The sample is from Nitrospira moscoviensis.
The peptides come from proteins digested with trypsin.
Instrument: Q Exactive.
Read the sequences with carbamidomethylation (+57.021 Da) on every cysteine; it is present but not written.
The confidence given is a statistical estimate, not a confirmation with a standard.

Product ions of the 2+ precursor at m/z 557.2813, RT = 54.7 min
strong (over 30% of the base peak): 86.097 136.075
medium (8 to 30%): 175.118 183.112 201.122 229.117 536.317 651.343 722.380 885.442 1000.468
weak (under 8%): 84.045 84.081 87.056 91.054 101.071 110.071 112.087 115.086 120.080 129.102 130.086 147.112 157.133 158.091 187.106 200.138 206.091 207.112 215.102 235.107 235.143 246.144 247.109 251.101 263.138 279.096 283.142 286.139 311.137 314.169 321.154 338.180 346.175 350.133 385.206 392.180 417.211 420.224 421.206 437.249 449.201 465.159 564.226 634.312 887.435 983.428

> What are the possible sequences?
IDYADVVYR
Conf.: 0.99
Other contenders: -

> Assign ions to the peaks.
175.118 is y1; 338.180 is y2; 437.249 is y3; 536.317 is y4; 651.343 is y5; 722.380 is y6; 885.442 is y7; 1000.468 is y8; 229.117 is b2; 392.180 is b3; 158.091 is y1-NH3; 321.154 is y2-NH3; 420.224 is y3-NH3; 634.312 is y5-NH3; 201.122 is a2; 187.106 is int(DV-CO); 207.112 is int(YA-CO); 215.102 is int(DV); 235.107 is int(YA); 235.143 is int(VY-CO); 251.101 is int(DY-CO); 263.138 is int(VY); 279.096 is int(DY); 286.139 is int(ADV); 314.169 is int(DVV); 350.133 is int(DYA); 385.206 is int(ADVV); 449.201 is int(YADV); 465.159 is int(DYAD); 86.097 is L/I immonium; 112.087 is R-NH3 immonium; 136.075 is Y immonium

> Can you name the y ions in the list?
y1, y2, y3, y4, y5, y6, y7 and y8.

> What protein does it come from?
Protein translocase subunit SecA (secA, A0A0K2G7Q5), residues 422 to 430.

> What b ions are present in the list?
b2 and b3.